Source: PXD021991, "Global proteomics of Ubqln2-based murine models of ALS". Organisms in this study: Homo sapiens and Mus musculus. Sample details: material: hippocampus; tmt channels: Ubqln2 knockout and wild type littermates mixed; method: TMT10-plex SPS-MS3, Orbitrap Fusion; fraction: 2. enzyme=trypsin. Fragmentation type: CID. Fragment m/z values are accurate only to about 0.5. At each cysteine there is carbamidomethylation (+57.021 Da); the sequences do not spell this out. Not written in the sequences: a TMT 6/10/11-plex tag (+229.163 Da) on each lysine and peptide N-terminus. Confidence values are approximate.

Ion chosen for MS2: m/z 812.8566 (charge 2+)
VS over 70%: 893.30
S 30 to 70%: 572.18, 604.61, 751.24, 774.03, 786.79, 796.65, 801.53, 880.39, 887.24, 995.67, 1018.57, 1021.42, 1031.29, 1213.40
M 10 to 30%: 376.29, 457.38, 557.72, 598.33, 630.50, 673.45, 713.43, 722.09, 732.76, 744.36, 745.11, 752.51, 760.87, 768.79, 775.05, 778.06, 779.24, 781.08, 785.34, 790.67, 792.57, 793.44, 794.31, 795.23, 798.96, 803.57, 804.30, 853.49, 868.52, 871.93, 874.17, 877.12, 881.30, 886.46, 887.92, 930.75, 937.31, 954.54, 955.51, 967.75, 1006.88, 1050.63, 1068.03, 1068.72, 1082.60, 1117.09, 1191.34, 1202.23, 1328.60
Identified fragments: y6 (745.11); y7 +E (874.17); y8 +F (1021.42); b2 +NI (457.38); b4 +FF (751.24); b5 +E (880.39); b6 +N[+0.9840] (995.67); b7 +S (1082.60); b8 +M (1213.40); b9 +D (1328.60); b5 iso1 (881.30)
Peptide call: NIFFEN[+0.9840]SMDDY (prob. 98%)
Mods: deamidation on N6
Chemical formula: C70[13C]4H102N13[15N]O25S
Mass error: +1.3 ppm
Backbone bonds with an ion: 8 of 10
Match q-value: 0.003
Precursor neutral mass: 1623.699 Da
Order taken from the database: N1-I2, D10-Y11